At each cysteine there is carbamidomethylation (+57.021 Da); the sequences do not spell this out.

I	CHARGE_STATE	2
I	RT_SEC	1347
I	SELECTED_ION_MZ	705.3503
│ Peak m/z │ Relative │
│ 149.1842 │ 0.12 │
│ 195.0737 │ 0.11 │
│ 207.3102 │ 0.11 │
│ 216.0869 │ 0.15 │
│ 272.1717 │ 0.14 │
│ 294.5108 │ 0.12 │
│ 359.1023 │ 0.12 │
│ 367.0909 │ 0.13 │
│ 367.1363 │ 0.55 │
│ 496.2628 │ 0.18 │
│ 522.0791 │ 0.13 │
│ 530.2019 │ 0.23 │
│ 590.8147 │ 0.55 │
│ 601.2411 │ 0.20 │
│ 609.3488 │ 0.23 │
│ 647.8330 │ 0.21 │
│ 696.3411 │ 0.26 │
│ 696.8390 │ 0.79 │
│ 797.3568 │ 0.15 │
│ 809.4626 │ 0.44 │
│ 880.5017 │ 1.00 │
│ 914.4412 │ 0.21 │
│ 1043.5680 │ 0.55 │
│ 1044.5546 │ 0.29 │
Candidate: DNHYASLISHPR
Match confidence: 99%
Mods: none
Elemental formula: C61H92N20O19
Calculated monoisotopic mass: 1408.6848 Da
Share of listed intensity explained: 80%
Bonds covered: 8 of 11
Order not fixed by the main ion series: S6-L7, S9-H10, P11-R12
Peak identities: 272.17 (y2+) | 367.14 (b3+) | 496.26 (y4+) | 530.20 (b4+) | 590.81 (y10++) | 601.24 (b5+) | 609.35 (y5+) | 647.83 (y11++) | 696.34 (prec-H2O++) | 696.84 (prec-NH3++) | 809.46 (y7+) | 880.50 (y8+) | 914.44 (b8+) | 1043.57 (y9+)

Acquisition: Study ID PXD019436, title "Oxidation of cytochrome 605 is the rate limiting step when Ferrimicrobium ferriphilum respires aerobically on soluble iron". Biological source: Ferrimicrobium acidiphilum DSM 19497. The study asks which respiratory proteins let the acidophilic actinobacterium Ferrimicrobium acidiphilum oxidise extracellular ferrous iron, combining in situ absorbance kinetics on intact cells with genomic and proteomic analysis. For the proteome, a single cell pellet was digested and fractionated offline into 12 fractions, each analysed by LC-MS/MS. Experimental condition: strain: DSM 19497; material: cells. The protease used was trypsin. MS/MS on Orbitrap Fusion, fragmentation by HCD.